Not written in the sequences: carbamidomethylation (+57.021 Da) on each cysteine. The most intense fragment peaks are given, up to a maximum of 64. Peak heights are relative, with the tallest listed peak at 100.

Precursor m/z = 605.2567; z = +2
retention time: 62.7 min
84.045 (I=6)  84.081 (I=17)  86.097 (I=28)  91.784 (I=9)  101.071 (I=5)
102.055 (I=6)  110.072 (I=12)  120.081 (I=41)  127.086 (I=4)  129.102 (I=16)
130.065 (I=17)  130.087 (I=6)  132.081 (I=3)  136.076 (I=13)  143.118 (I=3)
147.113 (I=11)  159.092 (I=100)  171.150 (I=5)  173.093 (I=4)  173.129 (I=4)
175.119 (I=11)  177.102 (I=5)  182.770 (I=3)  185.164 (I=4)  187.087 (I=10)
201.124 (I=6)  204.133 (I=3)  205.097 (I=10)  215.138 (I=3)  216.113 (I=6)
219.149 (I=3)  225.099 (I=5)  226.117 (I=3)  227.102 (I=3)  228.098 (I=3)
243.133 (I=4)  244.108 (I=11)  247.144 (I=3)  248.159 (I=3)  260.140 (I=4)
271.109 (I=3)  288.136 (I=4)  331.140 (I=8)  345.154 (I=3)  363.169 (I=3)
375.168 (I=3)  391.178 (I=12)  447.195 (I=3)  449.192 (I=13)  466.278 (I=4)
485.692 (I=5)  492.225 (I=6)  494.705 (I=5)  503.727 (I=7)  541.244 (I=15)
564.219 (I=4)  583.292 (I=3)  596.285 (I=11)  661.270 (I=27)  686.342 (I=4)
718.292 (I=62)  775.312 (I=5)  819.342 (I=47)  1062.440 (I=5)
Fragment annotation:
175.119 y1
449.192 y3
564.219 y4
661.270 y5
331.140 y5++
718.292 y6
819.342 y7
1062.440 y9
205.097 b2
391.178 b3
492.225 b4
494.705 y8-NH3++
187.087 b2-H2O
177.102 a2
216.113 internal GW-CO
244.108 internal GW
260.140 internal WT-CO
288.136 internal WT
345.154 internal GWT
120.081 immonium F
159.092 immonium W
Putative IDs:
- FGWTGPDCNR, confident
Molecular formula: C52H72N16O16S
Error: -3.7 ppm
Explained intensity: 58%
Cleavages seen: 8 of 9
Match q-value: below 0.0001
From protein: L-dopachrome tautomerase (Dct, P29812)
Location: 111-120
Species: Mus musculus
Observed mass: 1208.499 Da
Residues the ladder does not order: C8-N9

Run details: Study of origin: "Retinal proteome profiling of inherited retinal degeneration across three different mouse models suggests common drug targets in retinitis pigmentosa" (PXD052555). Sample source (organism): Mus musculus. Experimental condition: material: retina; genotype: wild type; health: healthy; time: postnatal day 38; setting: dark rearing to postnatal day 28, then cyclic light rearing for 9 days; sex: female. The peptides come from proteins digested with trypsin. Fragmentation: HCD; instrument: Q Exactive.